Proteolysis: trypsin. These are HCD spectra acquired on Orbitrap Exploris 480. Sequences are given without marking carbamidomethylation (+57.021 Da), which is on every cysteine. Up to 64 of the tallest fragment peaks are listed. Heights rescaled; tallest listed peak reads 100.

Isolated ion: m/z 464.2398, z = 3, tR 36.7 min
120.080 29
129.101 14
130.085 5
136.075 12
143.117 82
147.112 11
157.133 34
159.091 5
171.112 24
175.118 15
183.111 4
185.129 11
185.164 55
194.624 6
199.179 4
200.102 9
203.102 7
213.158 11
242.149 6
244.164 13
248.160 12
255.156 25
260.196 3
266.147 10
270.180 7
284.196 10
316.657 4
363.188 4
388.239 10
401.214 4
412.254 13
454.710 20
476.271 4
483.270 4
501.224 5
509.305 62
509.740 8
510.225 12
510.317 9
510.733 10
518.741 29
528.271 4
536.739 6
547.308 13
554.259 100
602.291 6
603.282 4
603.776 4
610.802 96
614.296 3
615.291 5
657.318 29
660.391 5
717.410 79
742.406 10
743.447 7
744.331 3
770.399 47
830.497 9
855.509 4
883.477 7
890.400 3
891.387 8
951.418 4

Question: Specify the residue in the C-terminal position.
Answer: Arginine (R)

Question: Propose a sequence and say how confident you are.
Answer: GLLAQFEEDGRR
Match confidence: 0.99

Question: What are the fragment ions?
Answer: {"120.08": "imm. F", "143.12": "a(2)", "157.13": "LA-28 internal", "171.11": "b(2)", "175.12": "y(1)", "185.13": "LA internal", "194.62": "y(3)(2+)", "200.10": "AQ internal", "284.20": "b(3)", "316.66": "y(5)(2+)", "388.24": "y(3)", "454.71": "y(7)(2+)", "509.74": "y(8)-18(2+)", "510.23": "y(8)-17(2+)", "518.74": "y(8)(2+)", "554.26": "y(9)(2+)", "602.29": "y(10)-17(2+)", "610.80": "y(10)(2+)", "614.30": "y(5)-18", "890.40": "y(7)-18", "891.39": "y(7)-17"}

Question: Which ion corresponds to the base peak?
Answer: m/z 554.259 is identified as y(9)(2+), representing the last 9 residues (AQFEEDGRR), charge 2+.

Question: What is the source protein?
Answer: Cleavage and polyadenylation specificity factor subunit 3 (cpsf-3, Q95PY8), residues 643 to 654.

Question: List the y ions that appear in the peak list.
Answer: y1, y3, y5, y7, y8, y9 and y10.